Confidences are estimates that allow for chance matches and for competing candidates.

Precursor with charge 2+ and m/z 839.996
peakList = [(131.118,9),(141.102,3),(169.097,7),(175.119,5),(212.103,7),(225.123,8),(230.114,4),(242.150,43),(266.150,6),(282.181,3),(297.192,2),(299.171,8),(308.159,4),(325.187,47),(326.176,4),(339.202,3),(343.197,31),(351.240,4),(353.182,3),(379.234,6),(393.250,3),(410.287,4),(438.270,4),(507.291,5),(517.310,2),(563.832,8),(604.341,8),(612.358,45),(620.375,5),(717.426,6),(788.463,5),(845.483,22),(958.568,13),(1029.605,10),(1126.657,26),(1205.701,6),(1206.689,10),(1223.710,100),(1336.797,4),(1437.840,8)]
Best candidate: LQTLPPALGALSTLQR
Conf.: secure
PTMs: none
Intensity explained: 91%
Bonds covered: 12 of 15
Stretches of unproven order: L1-Q2, T13-Q15
Annotated peaks:
m/z 141.102: int. PA-CO
m/z 169.097: int. PA
m/z 175.119: y1
m/z 212.103: int. QT-H2O
m/z 225.123: b2-NH3
m/z 230.114: int. QT
m/z 242.150: b2
m/z 266.150: int. PPA
m/z 282.181: int. PAL
m/z 325.187: b3-H2O
m/z 339.202: int. PALG
m/z 343.197: b3
m/z 379.234: int. LPPA
m/z 438.270: b4-H2O
m/z 507.291: int. PPALGA
m/z 517.310: y4
m/z 563.832: y11^2
m/z 604.341: y5
m/z 612.358: y12^2
m/z 717.426: y6
m/z 788.463: y7
m/z 845.483: y8
m/z 958.568: y9
m/z 1029.605: y10
m/z 1126.657: y11
m/z 1205.701: y12-H2O
m/z 1206.689: y12-NH3
m/z 1223.710: y12
m/z 1336.797: y13
m/z 1437.840: y14

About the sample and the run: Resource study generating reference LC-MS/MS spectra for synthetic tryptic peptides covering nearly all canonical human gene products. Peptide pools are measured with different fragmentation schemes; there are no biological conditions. Experimental condition: run type: standard. Fragmentation by HCD. These are synthetic peptides, not a digest.